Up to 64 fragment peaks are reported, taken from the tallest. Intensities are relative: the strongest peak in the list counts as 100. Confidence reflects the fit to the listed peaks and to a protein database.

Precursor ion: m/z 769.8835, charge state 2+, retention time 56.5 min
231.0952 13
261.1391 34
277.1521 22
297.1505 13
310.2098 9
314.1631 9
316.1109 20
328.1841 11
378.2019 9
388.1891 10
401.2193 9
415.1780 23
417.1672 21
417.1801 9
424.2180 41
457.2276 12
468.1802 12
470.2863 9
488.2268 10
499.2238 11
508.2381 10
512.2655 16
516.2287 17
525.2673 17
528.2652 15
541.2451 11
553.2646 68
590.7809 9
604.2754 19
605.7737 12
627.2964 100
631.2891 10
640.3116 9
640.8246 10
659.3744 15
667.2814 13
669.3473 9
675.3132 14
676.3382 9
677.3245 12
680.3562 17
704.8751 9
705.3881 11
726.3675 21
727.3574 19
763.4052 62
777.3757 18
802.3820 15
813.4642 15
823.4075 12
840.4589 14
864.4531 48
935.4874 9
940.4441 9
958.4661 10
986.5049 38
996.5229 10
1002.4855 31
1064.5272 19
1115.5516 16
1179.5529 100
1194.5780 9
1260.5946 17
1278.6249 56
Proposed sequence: LYFEPLTAEDVLE (0.99)
Modifications: none
Chemical formula: C72H107N13O24
Calculated mass: 1537.7552 Da
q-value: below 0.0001
Source protein: Carbamoyl phosphate synthase large chain (carB, Q9A4D6)
Protein positions: 624-636
Species: Caulobacter vibrioides
Precursor neutral mass: 1537.752 Da
Specificity: one end was not made by the enzyme
Ions assigned:
ion	m/z
PLTAED internal	627.30
b10+	1179.55
b4+	553.26
b6+	763.41
b11+	1278.62
b7+	864.45
b3+	424.22
y9+	986.50
b2+	277.15
AED internal	316.11
y5+	604.28
b9+	1064.53
a4+	525.27
b11-H2O+	1260.59
y10+	1115.55
y6+	675.31
y4-H2O+	457.23
DVL internal	328.18
b8+	935.49

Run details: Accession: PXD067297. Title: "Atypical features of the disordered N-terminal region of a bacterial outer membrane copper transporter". Sample species: Caulobacter vibrioides NA1000. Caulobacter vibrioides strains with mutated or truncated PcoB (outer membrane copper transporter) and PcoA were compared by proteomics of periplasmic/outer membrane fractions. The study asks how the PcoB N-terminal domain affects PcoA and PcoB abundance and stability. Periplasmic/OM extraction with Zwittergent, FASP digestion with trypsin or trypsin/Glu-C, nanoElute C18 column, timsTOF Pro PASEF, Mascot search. The sample was digested using trypsin. The instrument in this experiment was timsTOF Pro.